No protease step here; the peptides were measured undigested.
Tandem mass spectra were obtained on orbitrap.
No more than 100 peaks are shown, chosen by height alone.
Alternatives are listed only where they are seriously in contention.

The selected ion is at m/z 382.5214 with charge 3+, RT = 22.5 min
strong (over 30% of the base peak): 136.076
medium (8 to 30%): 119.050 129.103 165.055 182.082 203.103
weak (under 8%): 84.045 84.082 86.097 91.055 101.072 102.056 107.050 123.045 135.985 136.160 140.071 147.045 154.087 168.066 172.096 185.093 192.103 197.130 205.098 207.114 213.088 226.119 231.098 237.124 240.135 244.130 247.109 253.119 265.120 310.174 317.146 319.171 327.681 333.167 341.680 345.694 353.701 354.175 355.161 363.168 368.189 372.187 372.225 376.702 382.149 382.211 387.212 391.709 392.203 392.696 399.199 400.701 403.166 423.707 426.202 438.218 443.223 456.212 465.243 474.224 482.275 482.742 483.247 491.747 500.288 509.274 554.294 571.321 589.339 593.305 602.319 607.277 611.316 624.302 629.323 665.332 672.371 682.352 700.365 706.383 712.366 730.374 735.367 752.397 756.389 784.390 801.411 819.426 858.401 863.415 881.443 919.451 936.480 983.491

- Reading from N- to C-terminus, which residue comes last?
  Y (tyrosine).

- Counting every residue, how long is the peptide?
  9 amino acid residues.

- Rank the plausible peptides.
  YTEKDKQAY (0.99)

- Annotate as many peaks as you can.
  y1: 182.082
y2: 253.119
y4: 509.274
y5: 624.302
y6: 752.397
y6++: 376.702
y7: 881.443
y8++: 491.747
b2: 265.120
b8++: 482.742
y3-H2O: 363.168
y5-NH3: 607.277
y6-NH3: 735.367
y6-NH3++: 368.189
b2-H2O: 247.109
b7-H2O++: 438.218
b8-NH3++: 474.224
a2: 237.124
internal TE-CO: 203.103
internal TE-H2O: 213.088
internal TE: 231.098
internal KD: 244.130
internal DKQ: 372.187
internal KDK: 372.225
internal DKQA: 443.223
internal KDKQ: 500.288
immonium E-H2O: 84.045
immonium K-NH3: 84.082
immonium Q: 101.072
immonium E: 102.056
immonium Y: 136.076

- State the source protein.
  Uridine phosphorylase 1 (UPP1, Q16831), residues 227 to 235.

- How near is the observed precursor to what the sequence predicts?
  The calculated m/z is 382.5206, so the error is +2.0 ppm.

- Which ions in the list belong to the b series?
  b2 and b8.

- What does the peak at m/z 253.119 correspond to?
  Ion y2 is the peak at m/z 253.119: the last 2 residues (AY), charge 1+.